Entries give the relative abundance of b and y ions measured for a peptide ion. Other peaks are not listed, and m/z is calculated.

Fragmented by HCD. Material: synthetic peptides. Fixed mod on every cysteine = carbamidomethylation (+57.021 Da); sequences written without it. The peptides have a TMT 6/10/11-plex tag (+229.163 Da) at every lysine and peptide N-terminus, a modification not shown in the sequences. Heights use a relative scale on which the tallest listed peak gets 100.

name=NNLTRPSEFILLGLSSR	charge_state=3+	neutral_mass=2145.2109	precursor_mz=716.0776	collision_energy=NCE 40
175.119; 94 "y1" / 262.151; 12 "y2" / 344.213; 20 "b1" / 349.183; 15 "y3"
414.748; 26 "b5^2" / 458.256; 51 "b2" / 462.267; 8 "y4" / 463.274; 4 "b6^2"
506.790; 2 "b7^2" / 519.289; 56 "y5" / 632.373; 58 "y6" / 644.846; 69 "b9^2"
672.388; 27 "b4" / 701.388; 100 "b10^2" / 737.922; 5 "y13^2" / 745.457; 73 "y7"
757.930; 94 "b11^2" / 788.446; 7 "y14^2" / 814.472; 32 "b12^2" / 828.489; 5 "b5"
842.983; 62 "b13^2" / 844.988; 12 "y15^2" / 858.541; 33 "y8" / 899.525; 8 "b14^2"
902.010; 12 "y16^2" / 943.041; 4 "b15^2" / 986.557; 29 "b16^2" / 1005.609; 40 "y9"
1134.652; 15 "y10" / 1141.616; 7 "b8" / 1221.684; 18 "y11" / 1288.685; 11 "b9"
1318.737; 94 "y12" / 1401.769; 6 "b10" / 1514.853; 5 "b11"

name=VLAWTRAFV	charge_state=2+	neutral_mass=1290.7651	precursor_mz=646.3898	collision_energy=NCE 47
118.086; 2 "y1" / 265.155; 12 "y2" / 329.239; 78 "b1" / 442.323; 69 "b2"
478.798; 8 "b6^2" / 492.293; 8 "y4" / 513.360; 100 "b3" / 593.341; 8 "y5"
699.439; 20 "b4" / 779.420; 5 "y6" / 800.487; 12 "b5" / 850.457; 6 "y7"
963.541; 14 "y8"

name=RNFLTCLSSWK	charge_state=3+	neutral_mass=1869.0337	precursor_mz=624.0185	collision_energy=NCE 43
193.639; 6 "b1^2" / 250.661; 14 "b2^2" / 281.681; 3 "y2^2" / 324.195; 15 "b3^2"
325.197; 2 "y3^2" / 376.276; 100 "y1" / 380.737; 11 "b4^2" / 386.271; 8 "b1"
431.261; 12 "b5^2" / 500.314; 3 "b2" / 511.276; 23 "b6^2" / 562.355; 32 "y2"
567.818; 10 "b7^2" / 611.334; 9 "b8^2" / 647.383; 5 "b3" / 649.387; 36 "y3"
654.850; 3 "b9^2" / 736.419; 40 "y4" / 760.467; 9 "b4" / 849.503; 8 "y5"
861.514; 5 "b5" / 1009.534; 4 "y6" / 1221.661; 2 "b8"